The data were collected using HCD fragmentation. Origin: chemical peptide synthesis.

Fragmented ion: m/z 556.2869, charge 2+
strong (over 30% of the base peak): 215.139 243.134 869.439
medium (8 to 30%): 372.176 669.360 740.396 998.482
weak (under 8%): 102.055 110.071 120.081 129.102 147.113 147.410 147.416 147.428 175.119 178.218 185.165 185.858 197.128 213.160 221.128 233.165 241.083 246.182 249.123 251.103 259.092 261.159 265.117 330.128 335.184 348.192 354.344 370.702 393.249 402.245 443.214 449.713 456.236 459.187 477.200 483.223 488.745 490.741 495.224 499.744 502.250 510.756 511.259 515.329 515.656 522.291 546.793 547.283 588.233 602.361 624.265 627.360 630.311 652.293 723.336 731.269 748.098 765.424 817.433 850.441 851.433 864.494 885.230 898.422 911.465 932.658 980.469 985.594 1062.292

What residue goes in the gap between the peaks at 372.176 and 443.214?
It works out to 71.038, which fits alanine (A) (residue mass 71.037).

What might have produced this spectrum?
- LEEAFEFVK (confidence 99%)

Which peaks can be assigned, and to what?
y1	147.113
y2	246.182
y3	393.249
y4	522.291
y5	669.360
y5++	335.184
y6	740.396
y6++	370.702
y7	869.439
y8	998.482
y8++	499.744
b2	243.134
b3	372.176
b4	443.214
y1-H2O	129.102
y7-H2O	851.433
y8-H2O	980.469
y8-H2O++	490.741
a2	215.139
parent-H2O++	547.283
EE-H2O internal	241.083
EE internal	259.092
EEA internal	330.128
EEAF internal	477.200
AFEF internal	495.224
imm E	102.055
imm F	120.081

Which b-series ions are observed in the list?
b2, b3 and b4.

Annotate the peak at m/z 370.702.
m/z 370.702 represents y6++, namely the last 6 residues (AFEFVK), charge 2+.